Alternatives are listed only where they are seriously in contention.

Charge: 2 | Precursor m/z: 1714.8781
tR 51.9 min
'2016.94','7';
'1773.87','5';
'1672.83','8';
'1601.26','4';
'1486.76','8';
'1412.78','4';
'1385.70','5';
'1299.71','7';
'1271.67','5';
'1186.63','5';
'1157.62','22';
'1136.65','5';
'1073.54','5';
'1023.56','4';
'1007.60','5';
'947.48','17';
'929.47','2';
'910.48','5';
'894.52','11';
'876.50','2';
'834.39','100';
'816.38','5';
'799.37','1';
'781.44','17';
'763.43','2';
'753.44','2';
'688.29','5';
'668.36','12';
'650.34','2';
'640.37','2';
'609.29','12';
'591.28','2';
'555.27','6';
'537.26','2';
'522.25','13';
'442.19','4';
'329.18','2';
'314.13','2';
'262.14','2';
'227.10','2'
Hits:
- ILPESQLILEYIDQTWTNNPILPQSPYDK (prob. 0.99)
Mods: none
Formula: C158H242N36O49
Theoretical neutral mass: 3427.7551 Da
Precursor mass error: -3.9 ppm
Matched intensity: 88%
Observed mass: 3427.742 Da
Identified fragments:
'2016.94','7' "y17";
'1773.87','5' "y15";
'1672.83','8' "y14";
'1601.26','4' "?";
'1486.76','8' "y13";
'1412.78','4' "b12";
'1385.70','5' "y12";
'1299.71','7' "b11";
'1271.67','5' "y11";
'1186.63','5' "?";
'1157.62','22' "y10";
'1136.65','5' "b10";
'1073.54','5' "?";
'1023.56','4' "?";
'1007.60','5' "b9";
'947.48','17' "y8";
'929.47','2' "y8-H2O";
'910.48','5' "?";
'894.52','11' "b8";
'876.50','2' "?";
'834.39','100' "y7";
'816.38','5' "y7-H2O";
'799.37','1' "?";
'781.44','17' "b7";
'763.43','2' "b7-H2O";
'753.44','2' "?";
'688.29','5' "internal PQSPYD";
'668.36','12' "b6";
'650.34','2' "b6-H2O";
'640.37','2' "?";
'609.29','12' "y5";
'591.28','2' "y5-H2O";
'555.27','6' "?";
'537.26','2' "?";
'522.25','13' "y4";
'442.19','4' "internal PESQ";
'329.18','2' "internal SQL";
'314.13','2' "internal PES";
'262.14','2' "y2";
'227.10','2' "internal PE"

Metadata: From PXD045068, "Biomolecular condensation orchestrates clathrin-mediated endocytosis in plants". The origin of the sample is Arabidopsis thaliana. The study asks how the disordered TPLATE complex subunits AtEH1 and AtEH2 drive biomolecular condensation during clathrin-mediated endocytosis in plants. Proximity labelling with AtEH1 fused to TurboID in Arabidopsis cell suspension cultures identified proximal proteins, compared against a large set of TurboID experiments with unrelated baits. Experimental condition: strain: PSB-D; material: cell suspension culture. The peptides result from digestion with trypsin. MS used: Q Exactive.